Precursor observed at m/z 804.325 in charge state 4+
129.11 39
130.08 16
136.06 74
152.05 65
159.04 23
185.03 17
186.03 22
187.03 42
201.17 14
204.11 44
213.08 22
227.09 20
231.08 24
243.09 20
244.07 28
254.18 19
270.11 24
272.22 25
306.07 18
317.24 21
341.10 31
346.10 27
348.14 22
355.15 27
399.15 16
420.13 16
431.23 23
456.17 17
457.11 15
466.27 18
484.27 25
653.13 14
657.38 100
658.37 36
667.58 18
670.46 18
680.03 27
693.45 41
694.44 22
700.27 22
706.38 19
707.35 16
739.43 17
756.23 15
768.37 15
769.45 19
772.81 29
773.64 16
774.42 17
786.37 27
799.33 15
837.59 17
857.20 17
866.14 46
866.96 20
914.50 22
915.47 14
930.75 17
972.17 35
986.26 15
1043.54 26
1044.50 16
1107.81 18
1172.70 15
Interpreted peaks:
m/z 204.11: y2 +GK
m/z 317.24: y3 +L
m/z 431.23: y4 +N
m/z 657.38: y6 +PE
m/z 786.37: y7 +E
m/z 914.50: y8 +K
m/z 1043.54: y9 +E
m/z 1172.70: y10 +E
m/z 680.03: y12^2 +GE
m/z 772.81: y14^2 +GE
m/z 837.59: y15^2 +E
m/z 866.14: y16^2 +G
m/z 243.09: b3 +GGQ
m/z 129.11: y1-18
m/z 768.37: y7-18
m/z 972.17: y18-98^2
m/z 341.10: b4-17
m/z 756.23: b8-18
m/z 658.37: y6 isotope
m/z 915.47: y8 isotope
m/z 1044.50: y9 isotope
Candidate peptides:
- GGQDDDDAETGLT[+79.9663]EGEGEGEEEKEPENLGK - medium
- GGQDDDDAET[+79.9663]GLTEGEGEGEEEKEPENLGK - very low
Protein match: Synaptotagmin-2 (Syt2, P46097); Species: Mus musculus

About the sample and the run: The sample was taken from Mus musculus. Spectra from Orbitrap Fusion Lumos. Fragment masses are of low resolution, good to about 0.5 m/z.